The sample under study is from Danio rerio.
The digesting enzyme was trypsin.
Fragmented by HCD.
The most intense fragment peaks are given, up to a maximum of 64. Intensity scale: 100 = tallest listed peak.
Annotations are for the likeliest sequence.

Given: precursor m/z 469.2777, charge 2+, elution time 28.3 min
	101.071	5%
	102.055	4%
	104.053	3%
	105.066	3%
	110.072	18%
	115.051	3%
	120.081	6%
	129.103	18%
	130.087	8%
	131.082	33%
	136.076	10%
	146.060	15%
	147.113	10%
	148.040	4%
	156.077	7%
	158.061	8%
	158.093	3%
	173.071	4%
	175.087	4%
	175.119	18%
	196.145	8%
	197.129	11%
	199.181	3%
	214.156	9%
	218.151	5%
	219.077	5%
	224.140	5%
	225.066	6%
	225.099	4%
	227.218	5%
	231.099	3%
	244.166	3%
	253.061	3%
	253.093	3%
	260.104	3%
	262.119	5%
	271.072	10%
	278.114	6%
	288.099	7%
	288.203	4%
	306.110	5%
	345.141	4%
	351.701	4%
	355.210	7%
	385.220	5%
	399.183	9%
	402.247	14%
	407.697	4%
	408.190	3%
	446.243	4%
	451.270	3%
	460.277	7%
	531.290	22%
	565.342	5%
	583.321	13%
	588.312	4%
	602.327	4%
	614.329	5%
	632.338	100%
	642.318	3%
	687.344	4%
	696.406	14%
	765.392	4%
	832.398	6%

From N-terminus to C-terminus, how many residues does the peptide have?
It contains 8 residues.

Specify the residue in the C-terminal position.
Lysine, written K.

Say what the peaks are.
129.103  y1-H2O
110.072  Imm-H
696.406  y6
583.321  y5
147.113  y1
214.156  a2
130.087  y1-NH3
460.277  prec-H2O++
355.210  y3
565.342  b5-H2O
101.071  a1
218.151  y2
224.140  b2-H2O
351.701  b6-H2O++

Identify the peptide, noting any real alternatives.
1) QLLLDHAK: 0.99